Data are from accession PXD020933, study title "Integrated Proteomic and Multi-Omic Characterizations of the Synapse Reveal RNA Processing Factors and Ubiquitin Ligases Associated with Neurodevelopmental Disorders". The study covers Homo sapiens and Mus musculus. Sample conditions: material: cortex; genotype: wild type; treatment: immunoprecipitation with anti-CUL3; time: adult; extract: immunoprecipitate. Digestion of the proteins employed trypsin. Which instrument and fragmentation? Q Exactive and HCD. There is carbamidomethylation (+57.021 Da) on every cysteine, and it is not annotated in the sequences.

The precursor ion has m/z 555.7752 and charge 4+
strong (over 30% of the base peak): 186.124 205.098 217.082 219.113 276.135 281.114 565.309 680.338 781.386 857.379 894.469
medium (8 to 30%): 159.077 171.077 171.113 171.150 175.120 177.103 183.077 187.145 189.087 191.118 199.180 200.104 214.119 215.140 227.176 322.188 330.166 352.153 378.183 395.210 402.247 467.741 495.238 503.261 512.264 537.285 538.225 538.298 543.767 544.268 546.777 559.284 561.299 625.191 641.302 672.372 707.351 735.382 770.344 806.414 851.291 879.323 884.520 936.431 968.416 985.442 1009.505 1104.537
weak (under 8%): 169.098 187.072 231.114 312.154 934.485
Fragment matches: 175.120 [y1]; 322.188 [y2]; 512.264 [y3]; 641.302 [y4]; 770.344 [y5]; 857.379 [y6]; 985.442 [y7]; 200.104 [b2]; 707.351 [b7]; 806.414 [b8]; 934.485 [b9]; 467.741 [b9²⁺]; 495.238 [y3-NH3]; 312.154 [y4-H2O²⁺]; 968.416 [y7-NH3]; 183.077 [b2-NH3]; 1104.537 [b11-H2O]; 781.386 [b15-H2O²⁺]
Sequence: AQLEGHAVQSTLQSEEW[Trp->Kynurenin]FR
Chance of being right: 0.90
Formula: C96H146N28O33
Monoisotopic mass: 2219.0607 Da
Mass error: +4.9 ppm
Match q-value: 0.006
Stretches of unproven order: A1-Q2, L3-A7, S10-L12